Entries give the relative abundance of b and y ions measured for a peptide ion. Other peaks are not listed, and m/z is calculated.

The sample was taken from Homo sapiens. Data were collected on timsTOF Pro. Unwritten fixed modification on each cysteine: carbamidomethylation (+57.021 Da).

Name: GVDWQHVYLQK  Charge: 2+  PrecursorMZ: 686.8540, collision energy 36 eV
272.12 100 b3
275.17 50 y2
388.26 55 y3
458.20 46 b4
551.32 45 y4
650.39 65 y5
723.32 31 b6
787.45 27 y6
822.39 31 b7
915.50 11 y7
985.45 42 b8
1098.54 35 b9
1101.58 57 y8
1216.61 45 y9
1226.60 36 b10

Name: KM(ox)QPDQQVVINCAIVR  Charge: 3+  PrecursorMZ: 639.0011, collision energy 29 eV
276.14 86 b2
387.27 76 y3
404.20 57 b3
436.70 83 b7^2+
458.31 60 y4
486.23 68 b8^2+
535.77 80 b9^2+
616.28 100 b5
618.34 12 y5
732.38 74 y6
744.33 39 b6
821.41 16 b14^2+
845.47 50 y7
872.39 54 b7
944.53 33 y8
971.46 60 b8
1070.53 37 b9

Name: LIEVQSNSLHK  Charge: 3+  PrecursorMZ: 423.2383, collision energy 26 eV
227.18 40 b2
284.17 38 y2
299.67 61 y5^2+
343.19 24 y6^2+
356.22 50 b3
397.26 44 y3
407.21 50 y7^2+
456.75 50 y8^2+
484.29 40 y4
521.27 42 y9^2+
561.30 19 b10^2+
598.33 52 y5
685.36 100 y6
813.42 48 y7
912.49 32 y8

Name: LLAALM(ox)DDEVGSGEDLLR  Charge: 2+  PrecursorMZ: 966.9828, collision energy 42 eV
227.18 80 b2
288.20 11 y2
298.21 66 b3
369.25 59 b4
401.29 27 y3
482.33 59 b5
516.31 57 y4
629.37 68 b6
645.36 51 y5
702.38 21 y6
744.40 65 b7
789.41 42 y7
846.43 100 y8
945.50 83 y9
988.47 29 b9
1074.54 21 y10
1087.53 88 b10
1231.59 56 b12
1304.60 21 y12

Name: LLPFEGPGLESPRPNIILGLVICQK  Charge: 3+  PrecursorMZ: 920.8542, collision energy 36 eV
227.18 71 b2
275.17 56 y2
324.23 49 b3
435.20 69 y3
471.30 44 b4
548.29 30 y4
600.34 49 b5
647.35 20 y5
657.36 52 b6
697.38 32 b13^2+
754.41 46 b7
760.44 43 y6
762.46 81 y13^2+
810.98 17 y14^2+
817.46 38 y7
854.50 52 y15^2+
859.47 18 b16^2+
919.02 38 y16^2+
1004.07 65 y18^2+
1052.60 18 y19^2+
1053.56 23 b10
1081.11 100 y20^2+
1107.14 47 b21^2+
1145.63 60 y21^2+
1219.17 51 y22^2+
1267.69 47 y23^2+
1307.72 8 b24^2+

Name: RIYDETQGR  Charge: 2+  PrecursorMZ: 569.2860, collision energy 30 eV
270.19 30 b2
360.20 31 y3
433.26 6 b3
461.25 61 y4
548.28 100 b4
590.29 89 y5
677.33 84 b5
705.32 29 y6
778.37 25 b6
868.38 25 y7
906.43 66 b7
963.45 44 b8
981.46 80 y8

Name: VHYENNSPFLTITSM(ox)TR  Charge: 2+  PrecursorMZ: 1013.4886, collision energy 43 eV
237.13 94 b2
276.17 49 y2
400.20 49 b3
423.20 44 y3
510.23 100 y4
529.24 97 b4
611.28 44 y5
643.28 40 b5
724.37 82 y6
757.33 26 b6
825.41 12 y7
844.36 65 b7
938.50 40 y8
941.41 45 b8
1182.62 26 y10